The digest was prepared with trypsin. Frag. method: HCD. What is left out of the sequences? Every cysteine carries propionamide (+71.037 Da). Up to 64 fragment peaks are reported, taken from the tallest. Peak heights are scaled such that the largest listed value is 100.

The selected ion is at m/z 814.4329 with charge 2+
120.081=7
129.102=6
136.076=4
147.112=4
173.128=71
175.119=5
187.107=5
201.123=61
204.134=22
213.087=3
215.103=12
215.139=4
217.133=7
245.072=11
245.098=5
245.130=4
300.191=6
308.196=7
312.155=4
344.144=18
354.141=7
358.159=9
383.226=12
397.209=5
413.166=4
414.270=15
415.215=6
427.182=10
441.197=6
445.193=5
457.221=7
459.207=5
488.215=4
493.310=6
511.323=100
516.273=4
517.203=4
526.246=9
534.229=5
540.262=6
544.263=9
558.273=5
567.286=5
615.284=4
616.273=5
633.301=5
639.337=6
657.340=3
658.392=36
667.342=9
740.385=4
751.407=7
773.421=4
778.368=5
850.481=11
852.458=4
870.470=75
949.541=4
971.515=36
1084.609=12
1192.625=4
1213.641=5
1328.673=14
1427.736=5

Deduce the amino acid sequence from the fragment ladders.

The neutral mass calculated from the precursor m/z 814.4329 and charge 2+ is 1626.851 Da.

y ladder, starting at 19.018 for water plus a proton, read from the C-terminus:
y1 147.112: +128.094 = K
y2 204.134: +57.022 = G
y4 414.270: +210.136 = possibly L/I + P (order not shown)
y5 511.323: +97.053 = P
y6 658.392: +147.069 = F
y7 773.421: +115.029 = D
y8 870.470: +97.049 = P
y9 971.515: +101.045 = T
y10 1084.609: +113.094 = L/I
y11 1213.641: +129.032 = E
y12 1328.673: +115.032 = D
y13 1427.736: +99.063 = V
What is left from the last y ion to MH+: 200.12 = possibly L/I + S, or T + V (order not shown)

Start at 1.007 (a proton) and follow the b series from the N-terminus:
b2 201.123: +200.116 = possibly L/I + S, or T + V (order not shown)
b3 300.191: +99.068 = V
b4 415.215: +115.024 = D
b5 544.263: +129.048 = E
b6 657.340: +113.077 = L/I

Combined: [200.116 Da]VDELTPDFP[210.136 Da]GK. These steps give only the mass of each gap. Leu and Ile weigh the same, so both are written L.

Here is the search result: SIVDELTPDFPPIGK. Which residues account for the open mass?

200.116: SI, 200.116 by calculation
210.136: PI, 210.137 by calculation
Calculated mass 1626.850 Da; observed 1626.851 Da.

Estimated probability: 0.99
Matched peaks: 147.112 (y1), 204.134 (y2), 414.270 (y4), 511.323 (y5), 658.392 (y6), 773.421 (y7), 870.470 (y8), 971.515 (y9), 1084.609 (y10), 1213.641 (y11), 1328.673 (y12), 1427.736 (y13), 201.123 (b2), 300.191 (b3), 415.215 (b4), 544.263 (b5), 657.340 (b6), 129.102 (y1-H2O), 187.107 (y2-NH3), 852.458 (y8-H2O), 397.209 (b4-H2O), 526.246 (b5-H2O), 639.337 (b6-H2O), 740.385 (b7-H2O), 173.128 (a2), 213.087 (internal-PD), 215.103 (internal-VD), 215.139 (internal-LT), 217.133 (internal-FP-CO), 245.130 (internal-FP), 308.196 (internal-PPI), 344.144 (internal-VDE), 358.159 (internal-DEL), 459.207 (internal-DELT), 667.342 (internal-PDFPPI), 120.081 (imm F)